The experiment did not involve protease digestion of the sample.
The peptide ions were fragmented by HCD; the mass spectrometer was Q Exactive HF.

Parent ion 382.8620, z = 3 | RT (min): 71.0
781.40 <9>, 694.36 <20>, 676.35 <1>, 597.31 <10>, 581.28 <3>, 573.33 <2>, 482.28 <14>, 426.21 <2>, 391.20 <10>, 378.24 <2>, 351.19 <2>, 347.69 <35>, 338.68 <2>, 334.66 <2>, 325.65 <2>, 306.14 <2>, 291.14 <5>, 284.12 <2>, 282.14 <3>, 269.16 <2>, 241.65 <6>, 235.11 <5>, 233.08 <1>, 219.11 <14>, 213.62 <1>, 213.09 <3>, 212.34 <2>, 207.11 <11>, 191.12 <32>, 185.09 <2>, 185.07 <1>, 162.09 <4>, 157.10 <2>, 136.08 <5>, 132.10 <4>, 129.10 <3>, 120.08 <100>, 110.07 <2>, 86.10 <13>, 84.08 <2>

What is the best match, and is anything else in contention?
FAFSPDGRHL
Reliability: very strong

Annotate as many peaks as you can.
120.08 is imm F, 347.69 is y6++, 191.12 is a2+, 694.36 is y6+, 219.11 is b2+, 482.28 is y4+, 86.10 is imm L/I, 207.11 is int(FS-CO), 597.31 is y5+, 391.20 is y7++, 781.40 is y7+, 241.65 is y4++, 235.11 is int(FS), 132.10 is y1+, 213.09 is int(PD), 157.10 is int(SP-CO), 185.09 is int(SP), 110.07 is imm H, 426.21 is int(PDGR), 338.68 is y6-H2O++, 306.14 is int(AFS), 351.19 is int(GRH), 269.16 is y2+, 676.35 is y6-H2O+

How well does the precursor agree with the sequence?
The error is +2.1 ppm relative to the theoretical m/z of 382.8612.

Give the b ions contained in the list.
b2.

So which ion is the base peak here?
m/z: 120.08 | Ion: imm F | Description: the immonium ion of phenylalanine

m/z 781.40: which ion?
m/z 781.40 corresponds to y7+, i.e. the last 7 residues (SPDGRHL), charge 1+.